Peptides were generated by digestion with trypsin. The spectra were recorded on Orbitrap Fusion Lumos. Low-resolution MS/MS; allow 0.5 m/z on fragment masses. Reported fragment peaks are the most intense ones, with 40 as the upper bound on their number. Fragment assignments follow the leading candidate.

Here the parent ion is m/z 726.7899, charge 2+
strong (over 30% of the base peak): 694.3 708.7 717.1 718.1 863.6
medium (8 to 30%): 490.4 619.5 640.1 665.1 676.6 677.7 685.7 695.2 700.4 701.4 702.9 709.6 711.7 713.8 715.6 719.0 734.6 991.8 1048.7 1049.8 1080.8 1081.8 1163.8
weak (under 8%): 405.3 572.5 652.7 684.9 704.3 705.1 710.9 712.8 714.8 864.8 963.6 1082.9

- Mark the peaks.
  490.4 = y4; 619.5 = y5; 734.6 = y6; 863.6 = y7; 991.8 = y8; 1048.7 = y9; 1163.8 = y10; 640.1 = y11(2+); 405.3 = b4; 963.6 = b9; 1049.8 = y9 iso1

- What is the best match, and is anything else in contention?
  SSDDGQEDEDVTR
Estimated confidence: confident, 99%

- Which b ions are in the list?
  b4 and b9.